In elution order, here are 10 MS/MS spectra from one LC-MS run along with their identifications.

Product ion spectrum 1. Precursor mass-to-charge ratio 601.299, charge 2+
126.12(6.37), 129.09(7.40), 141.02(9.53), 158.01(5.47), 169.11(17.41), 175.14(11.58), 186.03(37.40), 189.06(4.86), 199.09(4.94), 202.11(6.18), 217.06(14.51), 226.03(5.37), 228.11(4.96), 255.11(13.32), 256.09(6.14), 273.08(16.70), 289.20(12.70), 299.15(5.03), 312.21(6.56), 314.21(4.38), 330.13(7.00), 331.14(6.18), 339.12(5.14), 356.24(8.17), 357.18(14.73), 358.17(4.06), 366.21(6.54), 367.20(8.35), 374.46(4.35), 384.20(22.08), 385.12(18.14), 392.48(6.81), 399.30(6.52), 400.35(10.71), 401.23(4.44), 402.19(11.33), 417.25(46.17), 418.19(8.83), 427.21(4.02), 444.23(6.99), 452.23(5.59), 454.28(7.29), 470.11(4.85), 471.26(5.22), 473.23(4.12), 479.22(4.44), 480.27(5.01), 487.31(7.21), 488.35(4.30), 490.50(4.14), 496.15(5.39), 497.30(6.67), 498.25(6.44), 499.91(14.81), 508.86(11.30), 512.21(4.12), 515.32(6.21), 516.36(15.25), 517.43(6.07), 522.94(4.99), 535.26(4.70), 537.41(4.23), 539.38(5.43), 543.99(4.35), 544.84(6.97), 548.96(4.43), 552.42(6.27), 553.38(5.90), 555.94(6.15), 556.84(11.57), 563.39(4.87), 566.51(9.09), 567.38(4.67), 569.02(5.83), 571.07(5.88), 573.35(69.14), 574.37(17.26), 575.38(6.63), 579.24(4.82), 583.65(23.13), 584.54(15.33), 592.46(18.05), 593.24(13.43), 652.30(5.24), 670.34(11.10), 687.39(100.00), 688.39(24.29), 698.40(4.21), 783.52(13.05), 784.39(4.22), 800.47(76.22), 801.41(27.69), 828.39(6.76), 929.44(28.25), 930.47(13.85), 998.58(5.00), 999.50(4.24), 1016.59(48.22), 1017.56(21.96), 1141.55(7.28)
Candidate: ANSELNGVQNR 0.99
PTMs: none
Intensity explained: 63%
Backbone bonds with an ion: 9 of 10
Source protein: Release factor glutamine methyltransferase (prmC, B8I1M7)
Interpreted peaks: 175.14 y1, 289.20 y2, 417.25 y3, 516.36 y4, 573.35 y5, 687.39 y6, 800.47 y7, 929.44 y8, 1016.59 y9, 508.86 y9++, 186.03 b2, 273.08 b3, 402.19 b4, 515.32 b5, 399.30 y3-H2O, 670.34 y6-NH3, 783.52 y7-NH3, 998.58 y9-H2O, 499.91 y9-H2O++, 556.84 y10-H2O++, 169.11 b2-NH3, 255.11 b3-H2O, 384.20 b4-H2O, 497.30 b5-H2O, 487.31 a5, 592.46 precursor-H2O++, 418.19 y3 iso1, 517.43 y4 iso1, 574.37 y5 iso1, 688.39 y6 iso1, 784.39 y7-NH3 iso1, 801.41 y7 iso1, 930.47 y8 iso1, 1017.56 y9 iso1

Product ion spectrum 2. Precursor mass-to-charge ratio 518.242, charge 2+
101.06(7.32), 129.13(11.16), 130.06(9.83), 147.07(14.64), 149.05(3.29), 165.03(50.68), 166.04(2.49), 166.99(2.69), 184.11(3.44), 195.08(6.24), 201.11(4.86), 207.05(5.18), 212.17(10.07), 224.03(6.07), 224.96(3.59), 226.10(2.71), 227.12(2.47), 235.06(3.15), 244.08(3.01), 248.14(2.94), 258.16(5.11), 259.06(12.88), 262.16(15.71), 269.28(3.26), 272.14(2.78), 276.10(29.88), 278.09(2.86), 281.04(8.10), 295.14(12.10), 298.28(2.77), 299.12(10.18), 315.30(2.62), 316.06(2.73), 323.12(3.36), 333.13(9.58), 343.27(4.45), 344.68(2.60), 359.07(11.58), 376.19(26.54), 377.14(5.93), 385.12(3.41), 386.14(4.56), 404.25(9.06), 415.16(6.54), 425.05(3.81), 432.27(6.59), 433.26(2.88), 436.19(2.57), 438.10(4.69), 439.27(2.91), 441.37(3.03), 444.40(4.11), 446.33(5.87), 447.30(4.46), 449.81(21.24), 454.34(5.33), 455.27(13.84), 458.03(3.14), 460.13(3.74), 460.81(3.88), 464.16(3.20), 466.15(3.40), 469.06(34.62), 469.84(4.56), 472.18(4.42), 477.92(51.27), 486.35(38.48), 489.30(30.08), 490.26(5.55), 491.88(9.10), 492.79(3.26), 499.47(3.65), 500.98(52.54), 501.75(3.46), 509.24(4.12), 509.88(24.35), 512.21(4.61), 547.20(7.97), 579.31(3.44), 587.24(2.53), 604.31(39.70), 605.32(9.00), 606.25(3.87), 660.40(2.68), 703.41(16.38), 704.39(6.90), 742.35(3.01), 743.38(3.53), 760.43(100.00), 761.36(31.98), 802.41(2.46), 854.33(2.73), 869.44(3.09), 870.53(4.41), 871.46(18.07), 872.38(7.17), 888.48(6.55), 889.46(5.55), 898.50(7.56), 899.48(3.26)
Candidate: M[+15.9949]QGVDINDK 0.99
PTMs: oxidation on M1
Intensity explained: 44%
Backbone bonds with an ion: 8 of 8
Source protein: DNA-directed RNA polymerase subunit beta' (rpoC, B8I5N3)
Interpreted peaks: 147.07 y1, 262.16 y2, 376.19 y3, 489.30 y4, 604.31 y5, 703.41 y6, 760.43 y7, 888.48 y8, 276.10 b2, 333.13 b3, 432.27 b4, 547.20 b5, 660.40 b6, 129.13 y1-H2O, 587.24 y5-NH3, 742.35 y7-H2O, 743.38 y7-NH3, 870.53 y8-H2O, 258.16 b2-H2O, 259.06 b2-NH3, 316.06 b3-NH3, 415.16 b4-NH3, 248.14 a2, 404.25 a4, 871.46 y8-NH3 or b8-H2O, 377.14 y3 iso1, 490.26 y4 iso1, 605.32 y5 iso1, 704.39 y6 iso1, 761.36 y7 iso1

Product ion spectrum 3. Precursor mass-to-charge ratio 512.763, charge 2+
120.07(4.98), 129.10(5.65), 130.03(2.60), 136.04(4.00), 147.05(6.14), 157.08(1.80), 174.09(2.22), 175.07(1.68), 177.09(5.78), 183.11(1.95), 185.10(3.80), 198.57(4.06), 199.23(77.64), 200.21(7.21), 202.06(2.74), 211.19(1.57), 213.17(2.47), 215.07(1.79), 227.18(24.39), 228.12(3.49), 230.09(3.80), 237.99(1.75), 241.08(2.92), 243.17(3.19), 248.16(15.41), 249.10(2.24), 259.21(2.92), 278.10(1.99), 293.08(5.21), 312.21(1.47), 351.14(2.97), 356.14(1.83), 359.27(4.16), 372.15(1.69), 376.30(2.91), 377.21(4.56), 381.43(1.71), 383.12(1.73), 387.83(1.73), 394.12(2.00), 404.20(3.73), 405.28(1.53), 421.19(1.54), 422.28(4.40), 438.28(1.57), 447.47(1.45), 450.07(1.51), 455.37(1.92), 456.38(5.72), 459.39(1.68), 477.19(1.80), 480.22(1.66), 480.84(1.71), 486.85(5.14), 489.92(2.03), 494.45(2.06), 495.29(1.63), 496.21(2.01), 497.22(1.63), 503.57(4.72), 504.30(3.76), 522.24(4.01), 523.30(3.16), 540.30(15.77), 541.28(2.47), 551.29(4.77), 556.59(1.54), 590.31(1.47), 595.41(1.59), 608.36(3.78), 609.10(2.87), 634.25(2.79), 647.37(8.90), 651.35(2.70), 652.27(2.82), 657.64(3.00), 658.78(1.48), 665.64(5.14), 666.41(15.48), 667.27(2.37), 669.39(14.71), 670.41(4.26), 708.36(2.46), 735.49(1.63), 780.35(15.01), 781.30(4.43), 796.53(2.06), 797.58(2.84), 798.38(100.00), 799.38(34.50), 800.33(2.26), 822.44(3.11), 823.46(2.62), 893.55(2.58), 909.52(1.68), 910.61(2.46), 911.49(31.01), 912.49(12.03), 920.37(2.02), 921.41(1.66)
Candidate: IIEEYETK 0.99
PTMs: none
Intensity explained: 62%
Backbone bonds with an ion: 7 of 7
Source protein: RsgI N-terminal anti-sigma domain-containing protein (Ccel_1740, B8I2U8)
Interpreted peaks: 147.05 y1, 248.16 y2, 377.21 y3, 540.30 y4, 669.39 y5, 798.38 y6, 911.49 y7, 227.18 b2, 129.10 y1-H2O, 359.27 y3-H2O, 522.24 y4-H2O, 651.35 y5-H2O, 652.27 y5-NH3, 780.35 y6-H2O, 199.23 a2, 136.04 Y immonium, 541.28 y4 iso1, 670.41 y5 iso1, 799.38 y6 iso1, 912.49 y7 iso1

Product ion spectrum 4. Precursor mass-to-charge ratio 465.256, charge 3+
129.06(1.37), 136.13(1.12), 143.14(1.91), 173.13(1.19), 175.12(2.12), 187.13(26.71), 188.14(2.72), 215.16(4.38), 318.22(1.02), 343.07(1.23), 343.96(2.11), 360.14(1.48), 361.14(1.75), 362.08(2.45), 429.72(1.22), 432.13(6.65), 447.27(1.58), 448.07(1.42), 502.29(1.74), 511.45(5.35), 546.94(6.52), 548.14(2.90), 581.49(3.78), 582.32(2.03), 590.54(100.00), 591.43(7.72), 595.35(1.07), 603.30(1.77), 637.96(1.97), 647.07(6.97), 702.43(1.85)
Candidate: TLSAYRVTGNGVR 0.99
PTMs: none
Intensity explained: 77%
Backbone bonds with an ion: 7 of 12
Source protein: SH3 type 3 domain protein (Ccel_1893, B8I398)
Interpreted peaks: 175.12 y1, 603.30 y6, 702.43 y7, 511.45 y9++, 546.94 y10++, 590.54 y11++, 647.07 y12++, 215.16 b2, 581.49 y11-H2O++, 187.13 a2

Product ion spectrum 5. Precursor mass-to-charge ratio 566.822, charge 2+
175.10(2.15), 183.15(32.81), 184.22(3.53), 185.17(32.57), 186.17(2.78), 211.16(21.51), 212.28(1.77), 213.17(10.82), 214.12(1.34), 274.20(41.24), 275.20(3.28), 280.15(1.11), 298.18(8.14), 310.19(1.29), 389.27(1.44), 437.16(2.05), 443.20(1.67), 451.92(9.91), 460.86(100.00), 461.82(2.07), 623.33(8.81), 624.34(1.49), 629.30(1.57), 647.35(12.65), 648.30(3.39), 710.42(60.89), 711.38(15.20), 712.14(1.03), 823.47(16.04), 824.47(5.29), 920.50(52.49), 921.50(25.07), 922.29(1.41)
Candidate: VIPLSYADVR 0.99
PTMs: none
Intensity explained: 79%
Backbone bonds with an ion: 7 of 9
Source protein: cellulase (Ccel_2395, B8I5J2)
Interpreted peaks: 175.10 y1, 274.20 y2, 389.27 y3, 623.33 y5, 710.42 y6, 823.47 y7, 920.50 y8, 460.86 y8++, 213.17 b2, 310.19 b3, 451.92 y8-H2O++, 185.17 a2, 624.34 y5 iso1, 711.38 y6 iso1, 824.47 y7 iso1, 921.50 y8 iso1

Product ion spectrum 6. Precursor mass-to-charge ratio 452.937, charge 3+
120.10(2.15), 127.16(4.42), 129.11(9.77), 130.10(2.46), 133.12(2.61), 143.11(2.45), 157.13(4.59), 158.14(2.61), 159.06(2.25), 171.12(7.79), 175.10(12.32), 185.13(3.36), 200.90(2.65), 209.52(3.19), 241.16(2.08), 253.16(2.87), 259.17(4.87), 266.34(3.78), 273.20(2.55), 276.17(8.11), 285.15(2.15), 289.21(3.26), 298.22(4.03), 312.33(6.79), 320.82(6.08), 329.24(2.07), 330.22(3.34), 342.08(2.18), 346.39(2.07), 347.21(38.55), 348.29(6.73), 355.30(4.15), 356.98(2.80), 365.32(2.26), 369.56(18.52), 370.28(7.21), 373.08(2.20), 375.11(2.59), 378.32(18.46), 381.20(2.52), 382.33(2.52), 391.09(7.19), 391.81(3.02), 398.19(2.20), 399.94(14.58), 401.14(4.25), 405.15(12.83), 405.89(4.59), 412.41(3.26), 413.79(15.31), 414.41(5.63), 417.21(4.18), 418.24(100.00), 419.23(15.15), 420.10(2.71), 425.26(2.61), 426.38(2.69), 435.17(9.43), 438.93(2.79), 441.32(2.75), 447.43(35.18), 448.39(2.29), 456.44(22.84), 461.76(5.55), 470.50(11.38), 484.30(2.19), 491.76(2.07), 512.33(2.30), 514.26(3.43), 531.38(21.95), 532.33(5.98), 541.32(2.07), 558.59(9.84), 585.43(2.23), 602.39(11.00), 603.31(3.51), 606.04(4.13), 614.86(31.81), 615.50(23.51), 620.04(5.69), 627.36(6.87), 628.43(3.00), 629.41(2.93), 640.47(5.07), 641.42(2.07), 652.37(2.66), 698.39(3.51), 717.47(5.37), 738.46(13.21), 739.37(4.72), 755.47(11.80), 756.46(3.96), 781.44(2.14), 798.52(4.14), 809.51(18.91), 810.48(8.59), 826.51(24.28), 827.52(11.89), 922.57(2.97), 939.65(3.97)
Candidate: KLRIEDALAATR 0.99
PTMs: none
Intensity explained: 53%
Backbone bonds with an ion: 9 of 11
Source protein: Chaperonin GroEL (groEL, B8I5W0)
Interpreted peaks: 175.10 y1, 276.17 y2, 347.21 y3, 418.24 y4, 531.38 y5, 602.39 y6, 717.47 y7, 558.59 y10++, 614.86 y11++, 640.47 b5, 755.47 b6, 378.32 b6++, 826.51 b7, 413.79 b7++, 939.65 b8, 470.50 b8++, 329.24 y3-H2O, 738.46 b6-NH3, 809.51 b7-NH3, 370.28 a3, 419.23 y4 iso1, 603.31 y6 iso1, 641.42 b5 iso1, 739.37 b6-NH3 iso1, 756.46 b6 iso1, 810.48 b7-NH3 iso1, 827.52 b7 iso1

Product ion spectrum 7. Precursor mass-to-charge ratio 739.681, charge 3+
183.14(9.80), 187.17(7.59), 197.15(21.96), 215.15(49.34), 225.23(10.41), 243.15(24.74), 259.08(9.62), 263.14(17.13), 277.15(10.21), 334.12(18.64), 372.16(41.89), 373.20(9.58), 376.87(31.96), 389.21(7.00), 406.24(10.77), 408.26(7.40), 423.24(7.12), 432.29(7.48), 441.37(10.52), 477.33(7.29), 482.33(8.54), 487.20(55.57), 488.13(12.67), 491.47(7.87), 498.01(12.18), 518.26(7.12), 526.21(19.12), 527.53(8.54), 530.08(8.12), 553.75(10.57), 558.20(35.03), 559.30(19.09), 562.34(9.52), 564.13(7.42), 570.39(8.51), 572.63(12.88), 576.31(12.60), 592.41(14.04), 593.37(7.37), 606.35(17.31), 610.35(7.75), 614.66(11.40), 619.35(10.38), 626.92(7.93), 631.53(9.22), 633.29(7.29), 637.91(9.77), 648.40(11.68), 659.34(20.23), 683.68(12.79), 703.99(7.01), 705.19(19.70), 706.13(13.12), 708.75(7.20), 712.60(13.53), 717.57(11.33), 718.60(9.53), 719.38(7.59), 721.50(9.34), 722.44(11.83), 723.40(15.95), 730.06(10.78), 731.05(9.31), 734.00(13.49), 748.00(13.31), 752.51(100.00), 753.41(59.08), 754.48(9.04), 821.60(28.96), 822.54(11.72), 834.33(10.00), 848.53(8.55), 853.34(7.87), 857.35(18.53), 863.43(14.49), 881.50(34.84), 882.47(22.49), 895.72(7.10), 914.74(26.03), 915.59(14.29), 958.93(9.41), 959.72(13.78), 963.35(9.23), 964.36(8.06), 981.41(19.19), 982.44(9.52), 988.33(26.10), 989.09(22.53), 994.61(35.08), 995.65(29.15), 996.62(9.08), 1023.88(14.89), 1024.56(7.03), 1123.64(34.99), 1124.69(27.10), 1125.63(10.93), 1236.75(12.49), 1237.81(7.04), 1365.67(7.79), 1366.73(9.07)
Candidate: EIM[+15.9949]DAFEEIELEPEHIEK 0.99
PTMs: oxidation on M3
Intensity explained: 52%
Backbone bonds with an ion: 12 of 17
Source protein: RNA polymerase sigma factor SigA (sigA, B8I6N1)
Interpreted peaks: 389.21 y3, 526.21 y4, 752.51 y6, 376.87 y6++, 881.50 y7, 441.37 y7++, 994.61 y8, 498.01 y8++, 1123.64 y9, 562.34 y9++, 1236.75 y10, 1365.67 y11, 683.68 y11++, 748.00 y12++, 821.60 y13++, 914.74 y15++, 988.33 y16++, 243.15 b2, 576.31 b5, 723.40 b6, 981.41 b8, 372.16 b3-H2O, 487.20 b4-H2O, 558.20 b5-H2O, 215.15 a2, 477.33 a4, 373.20 b3-H2O iso1, 488.13 b4-H2O iso1, 753.41 y6 iso1, 882.47 y7 iso1, 982.44 b8 iso1, 1124.69 y9 iso1, 1237.81 y10 iso1

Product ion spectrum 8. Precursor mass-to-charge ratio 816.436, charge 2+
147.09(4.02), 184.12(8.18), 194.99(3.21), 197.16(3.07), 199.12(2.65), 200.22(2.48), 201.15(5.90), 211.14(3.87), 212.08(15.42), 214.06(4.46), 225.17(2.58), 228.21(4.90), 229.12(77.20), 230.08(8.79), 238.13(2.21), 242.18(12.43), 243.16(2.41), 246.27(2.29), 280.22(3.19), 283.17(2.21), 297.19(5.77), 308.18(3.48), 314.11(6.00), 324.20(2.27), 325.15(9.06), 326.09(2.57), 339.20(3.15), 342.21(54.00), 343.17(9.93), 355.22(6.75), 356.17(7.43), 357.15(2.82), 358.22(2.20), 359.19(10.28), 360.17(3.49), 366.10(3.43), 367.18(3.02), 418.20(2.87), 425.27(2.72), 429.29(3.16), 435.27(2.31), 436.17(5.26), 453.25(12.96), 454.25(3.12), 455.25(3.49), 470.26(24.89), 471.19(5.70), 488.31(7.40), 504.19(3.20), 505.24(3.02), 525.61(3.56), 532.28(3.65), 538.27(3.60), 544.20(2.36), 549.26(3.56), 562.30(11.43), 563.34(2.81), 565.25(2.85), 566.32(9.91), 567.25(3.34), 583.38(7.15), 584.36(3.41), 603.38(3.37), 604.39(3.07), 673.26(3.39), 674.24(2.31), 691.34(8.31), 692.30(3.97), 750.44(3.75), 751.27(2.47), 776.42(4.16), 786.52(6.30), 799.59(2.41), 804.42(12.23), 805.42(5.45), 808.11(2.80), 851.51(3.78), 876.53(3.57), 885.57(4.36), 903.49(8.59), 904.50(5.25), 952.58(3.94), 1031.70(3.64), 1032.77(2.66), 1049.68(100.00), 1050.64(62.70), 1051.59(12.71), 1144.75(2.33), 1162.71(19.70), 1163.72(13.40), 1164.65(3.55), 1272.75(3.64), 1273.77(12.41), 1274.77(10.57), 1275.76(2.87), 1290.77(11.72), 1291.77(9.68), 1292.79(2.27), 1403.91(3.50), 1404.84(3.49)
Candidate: NNIQIPTTFDELVK 0.99
PTMs: none
Intensity explained: 64%
Backbone bonds with an ion: 12 of 13
Source protein: Extracellular solute-binding protein family 1 (Ccel_0998, B8I9A0)
Interpreted peaks: 147.09 y1, 246.27 y2, 359.19 y3, 488.31 y4, 603.38 y5, 750.44 y6, 851.51 y7, 952.58 y8, 1049.68 y9, 1162.71 y10, 1290.77 y11, 1403.91 y12, 229.12 b2, 342.21 b3, 470.26 b4, 583.38 b5, 228.21 y2-H2O, 1272.75 y11-H2O, 211.14 b2-H2O, 212.08 b2-NH3, 324.20 b3-H2O, 325.15 b3-NH3, 453.25 b4-NH3, 566.32 b5-NH3, 201.15 a2, 1273.77 b11 or y11-NH3, 360.17 y3 iso1, 454.25 b4-NH3 iso1, 471.19 b4 iso1, 567.25 b5-NH3 iso1, 584.36 b5 iso1, 1050.64 y9 iso1, 1163.72 y10 iso1, 1291.77 y11 iso1, 1404.84 y12 iso1

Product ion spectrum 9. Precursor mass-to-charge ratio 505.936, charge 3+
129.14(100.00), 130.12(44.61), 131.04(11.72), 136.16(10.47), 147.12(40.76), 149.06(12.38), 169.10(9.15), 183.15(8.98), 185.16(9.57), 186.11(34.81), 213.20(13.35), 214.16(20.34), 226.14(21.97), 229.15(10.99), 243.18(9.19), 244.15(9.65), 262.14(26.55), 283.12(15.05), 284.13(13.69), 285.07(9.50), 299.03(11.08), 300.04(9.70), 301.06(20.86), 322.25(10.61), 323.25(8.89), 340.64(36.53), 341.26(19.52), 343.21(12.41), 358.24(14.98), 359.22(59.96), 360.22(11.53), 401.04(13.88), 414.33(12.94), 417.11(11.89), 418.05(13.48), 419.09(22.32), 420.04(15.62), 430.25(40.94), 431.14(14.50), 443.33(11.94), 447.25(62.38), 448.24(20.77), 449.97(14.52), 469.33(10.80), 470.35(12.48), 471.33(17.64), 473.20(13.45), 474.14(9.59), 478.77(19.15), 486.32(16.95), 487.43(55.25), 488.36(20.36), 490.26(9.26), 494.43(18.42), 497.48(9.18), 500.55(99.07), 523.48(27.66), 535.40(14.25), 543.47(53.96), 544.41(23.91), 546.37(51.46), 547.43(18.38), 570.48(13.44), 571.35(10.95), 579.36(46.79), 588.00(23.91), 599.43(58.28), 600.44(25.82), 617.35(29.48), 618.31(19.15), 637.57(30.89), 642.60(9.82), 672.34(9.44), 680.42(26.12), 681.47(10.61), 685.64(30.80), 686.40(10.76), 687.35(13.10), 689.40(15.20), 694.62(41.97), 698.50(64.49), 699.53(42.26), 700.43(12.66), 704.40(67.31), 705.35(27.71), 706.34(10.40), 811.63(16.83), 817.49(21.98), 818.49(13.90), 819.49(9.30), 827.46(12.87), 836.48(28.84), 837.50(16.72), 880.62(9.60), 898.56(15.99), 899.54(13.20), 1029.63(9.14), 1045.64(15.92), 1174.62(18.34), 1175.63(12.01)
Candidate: KNVEFAFHLAPDK 0.99
PTMs: none
Intensity explained: 41%
Backbone bonds with an ion: 12 of 12
Source protein: Glucanase (Ccel_0732, B8I7V4)
Interpreted peaks: 147.12 y1, 262.14 y2, 359.22 y3, 430.25 y4, 543.47 y5, 680.42 y6, 340.64 y6++, 827.46 y7, 414.33 y7++, 898.56 y8, 449.97 y8++, 1045.64 y9, 523.48 y9++, 1174.62 y10, 588.00 y10++, 637.57 y11++, 694.62 y12++, 243.18 b2, 471.33 b4, 689.40 b6, 836.48 b7, 487.43 b8++, 579.36 b10++, 685.64 b12++, 129.14 y1-H2O, 244.15 y2-H2O, 226.14 b2-NH3, 443.33 a4, 360.22 y3 iso1, 431.14 y4 iso1, 544.41 y5 iso1, 681.47 y6 iso1, 837.50 b7 iso1, 1175.63 y10 iso1

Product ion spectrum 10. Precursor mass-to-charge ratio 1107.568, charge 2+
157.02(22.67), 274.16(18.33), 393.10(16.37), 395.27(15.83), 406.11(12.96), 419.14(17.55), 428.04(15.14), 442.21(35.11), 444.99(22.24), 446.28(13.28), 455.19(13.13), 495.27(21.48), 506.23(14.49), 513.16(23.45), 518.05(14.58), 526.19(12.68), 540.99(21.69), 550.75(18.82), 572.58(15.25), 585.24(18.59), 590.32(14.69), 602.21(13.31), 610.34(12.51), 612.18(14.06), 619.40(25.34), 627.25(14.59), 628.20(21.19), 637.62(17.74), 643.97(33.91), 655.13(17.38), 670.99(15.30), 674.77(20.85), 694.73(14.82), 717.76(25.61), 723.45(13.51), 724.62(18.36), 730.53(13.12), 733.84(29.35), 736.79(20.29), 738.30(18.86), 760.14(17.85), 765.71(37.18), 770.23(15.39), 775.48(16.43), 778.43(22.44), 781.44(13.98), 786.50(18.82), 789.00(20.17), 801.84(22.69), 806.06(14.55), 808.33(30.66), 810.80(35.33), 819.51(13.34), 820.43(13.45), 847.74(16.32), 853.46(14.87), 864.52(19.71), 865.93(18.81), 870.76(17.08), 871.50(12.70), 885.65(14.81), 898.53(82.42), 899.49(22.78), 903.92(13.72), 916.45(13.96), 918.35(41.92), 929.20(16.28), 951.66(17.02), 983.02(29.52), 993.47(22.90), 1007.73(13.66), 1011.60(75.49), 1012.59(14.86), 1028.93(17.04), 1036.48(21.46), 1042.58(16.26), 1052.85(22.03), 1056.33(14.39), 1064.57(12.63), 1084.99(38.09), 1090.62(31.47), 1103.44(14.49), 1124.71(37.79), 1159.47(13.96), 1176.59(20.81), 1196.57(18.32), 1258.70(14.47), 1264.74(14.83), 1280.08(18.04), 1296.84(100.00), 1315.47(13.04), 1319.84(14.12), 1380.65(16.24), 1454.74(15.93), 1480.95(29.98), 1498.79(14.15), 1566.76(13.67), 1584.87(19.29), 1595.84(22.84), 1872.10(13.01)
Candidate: DM[+15.9949]DQLDAITAILPAGTLSGAPK 0.90
PTMs: oxidation on M2
Intensity explained: 27%
Backbone bonds with an ion: 9 of 21
Source protein: Anthranilate synthase component 1 (trpE, B8I0U7)
Interpreted peaks: 572.58 y6, 730.53 y8, 898.53 y10, 1011.60 y11, 1124.71 y12, 1296.84 y14, 1480.95 y16, 1595.84 y17, 506.23 b4, 619.40 b5, 918.35 b8, 1090.62 b10, 442.21 y5-NH3, 602.21 b5-NH3, 899.49 y10 iso1, 1012.59 y11 iso1

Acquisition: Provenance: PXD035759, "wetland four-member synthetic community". Cell pellets lysed in SDS/DTT buffer at 60 °C, TCA/acetone precipitation, filter-aided sample preparation with Trypsin/LysC digestion; 2D-LC-MS/MS, label-free, on an Orbitrap instrument. Sample details: organism: Ruminiclostridium cellulolyticum + Desulfovibrio vulgaris + Methanospirillum hungatei + Methanosaeta concilii; strain: H10 + Hildenborough + JF-1 + GP6; material: cells (quad-culture cell pellet); medium: modified VM medium with 10 g/L cellulose. The protease used was trypsin. Instrument and fragmentation method: LTQ Orbitrap Elite, HCD. MS2 resolution: low (0.5 m/z tolerance).